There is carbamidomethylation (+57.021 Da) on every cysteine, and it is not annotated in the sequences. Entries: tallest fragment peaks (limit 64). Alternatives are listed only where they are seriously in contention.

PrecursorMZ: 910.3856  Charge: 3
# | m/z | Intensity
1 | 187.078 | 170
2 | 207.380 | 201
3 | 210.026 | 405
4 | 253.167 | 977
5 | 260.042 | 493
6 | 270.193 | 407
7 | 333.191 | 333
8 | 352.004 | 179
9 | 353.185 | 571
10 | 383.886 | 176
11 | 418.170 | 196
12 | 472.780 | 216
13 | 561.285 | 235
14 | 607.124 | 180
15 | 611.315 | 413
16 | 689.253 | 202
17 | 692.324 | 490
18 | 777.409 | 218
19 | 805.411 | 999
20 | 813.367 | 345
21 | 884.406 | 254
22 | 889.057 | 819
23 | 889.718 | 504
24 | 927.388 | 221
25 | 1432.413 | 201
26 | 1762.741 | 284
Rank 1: IRPEDSDAWTESMEDM[Oxidation]DRSESAR
Confidence: 50%
Alternatives: IRPEDSDAWTESM[Oxidation]EDMDRSESAR (prob. 40%)
Precursor neutral mass: 2728.135 Da
Ion assignments (top candidate):
mz,ion
253.167,b2-NH3
270.193,b2
333.191,y3
353.185,y6(2+)
611.315,b5
813.367,b7
884.406,b8
889.057,precursor-CH4SO(3+)
1762.741,b15

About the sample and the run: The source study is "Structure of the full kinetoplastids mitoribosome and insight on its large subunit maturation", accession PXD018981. The study's record names Leishmania tarentolae and Trypanosoma cruzi cruzi. Enzyme: trypsin. These spectra were measured on Q Exactive.